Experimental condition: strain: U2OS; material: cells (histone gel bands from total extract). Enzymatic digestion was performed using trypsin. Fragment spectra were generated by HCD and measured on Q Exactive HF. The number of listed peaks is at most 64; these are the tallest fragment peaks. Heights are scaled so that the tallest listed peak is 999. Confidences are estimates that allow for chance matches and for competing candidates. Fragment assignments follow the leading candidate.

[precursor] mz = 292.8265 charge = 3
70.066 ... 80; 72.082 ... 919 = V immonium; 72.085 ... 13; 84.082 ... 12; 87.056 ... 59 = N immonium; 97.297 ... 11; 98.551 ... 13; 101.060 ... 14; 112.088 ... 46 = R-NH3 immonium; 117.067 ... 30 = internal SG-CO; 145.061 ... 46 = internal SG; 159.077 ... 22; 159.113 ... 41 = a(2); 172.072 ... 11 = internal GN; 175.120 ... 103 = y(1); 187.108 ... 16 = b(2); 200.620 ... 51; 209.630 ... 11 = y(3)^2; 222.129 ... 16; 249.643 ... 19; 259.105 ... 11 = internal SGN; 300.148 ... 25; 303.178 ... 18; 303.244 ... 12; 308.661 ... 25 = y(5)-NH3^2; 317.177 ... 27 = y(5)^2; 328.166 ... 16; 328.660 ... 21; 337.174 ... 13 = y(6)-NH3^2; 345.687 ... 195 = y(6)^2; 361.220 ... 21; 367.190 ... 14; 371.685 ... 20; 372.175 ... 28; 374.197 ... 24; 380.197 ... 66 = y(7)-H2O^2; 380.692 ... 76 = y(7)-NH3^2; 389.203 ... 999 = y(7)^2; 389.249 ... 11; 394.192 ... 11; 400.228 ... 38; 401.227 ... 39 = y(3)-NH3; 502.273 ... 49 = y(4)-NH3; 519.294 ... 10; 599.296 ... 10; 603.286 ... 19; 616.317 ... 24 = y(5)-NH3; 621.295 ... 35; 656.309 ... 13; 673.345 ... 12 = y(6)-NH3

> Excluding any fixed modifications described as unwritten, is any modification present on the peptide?
Modifications to report: none.

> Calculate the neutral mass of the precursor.
The expression (m/z − 1.00728) × 3 evaluates to 875.458 Da.

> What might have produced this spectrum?
#1 VSGNTSRR (prob. 0.99)

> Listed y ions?
y1, y3, y5, y6 and y7.

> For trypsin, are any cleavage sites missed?
1; cleavage was missed after R7.